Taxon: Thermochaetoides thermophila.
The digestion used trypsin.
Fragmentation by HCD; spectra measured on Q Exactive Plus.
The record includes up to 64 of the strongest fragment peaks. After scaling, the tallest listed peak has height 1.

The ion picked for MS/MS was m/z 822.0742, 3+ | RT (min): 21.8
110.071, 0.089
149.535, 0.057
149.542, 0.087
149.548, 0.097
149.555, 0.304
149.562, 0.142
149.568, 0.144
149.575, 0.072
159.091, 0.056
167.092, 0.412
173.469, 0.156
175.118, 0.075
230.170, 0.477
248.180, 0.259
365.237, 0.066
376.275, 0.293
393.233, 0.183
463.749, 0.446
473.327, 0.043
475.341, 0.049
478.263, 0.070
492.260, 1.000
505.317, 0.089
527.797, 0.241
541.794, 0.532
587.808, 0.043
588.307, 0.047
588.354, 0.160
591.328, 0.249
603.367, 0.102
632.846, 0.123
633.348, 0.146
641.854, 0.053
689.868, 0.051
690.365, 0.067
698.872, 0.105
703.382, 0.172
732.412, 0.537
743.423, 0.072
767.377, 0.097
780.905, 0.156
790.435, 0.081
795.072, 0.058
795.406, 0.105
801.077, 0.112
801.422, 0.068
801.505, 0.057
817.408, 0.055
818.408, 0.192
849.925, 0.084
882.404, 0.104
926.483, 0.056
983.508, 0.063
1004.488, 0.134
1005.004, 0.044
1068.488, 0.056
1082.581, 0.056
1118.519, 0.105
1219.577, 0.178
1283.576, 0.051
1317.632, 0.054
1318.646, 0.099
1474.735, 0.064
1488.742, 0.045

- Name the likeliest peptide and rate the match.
  #1 (tmt)-YPIEH(cam)GVVTNWDDM(ox)EK(tmt) (very likely)

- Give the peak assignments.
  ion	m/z
b6²⁺	492.260
b4	732.412
b7²⁺	541.794
whole tag	230.170
b5²⁺	463.749
y1	376.275
b8²⁺	591.328
y5-CH4SO	818.408
b1	393.233
y8-CH4SO	1219.577
y4-CH4SO	703.382
y3-CH4SO	588.354
b9-H2O²⁺+i	633.348
y6-CH4SO	1004.488
b9-H2O²⁺	632.846
b10²⁺	698.872
y5	882.404
b3	603.367
y9-CH4SO	1318.646
y4	767.377
H immonium	110.071
y2	505.317
b10-NH3²⁺	690.365
a1	365.237
y11-CH4SO	1474.735
b6	983.508
y6	1068.488
W immonium	159.091
b5	926.483
b7	1082.581
b9²⁺	641.854
b10-H2O²⁺	689.868
y8	1283.576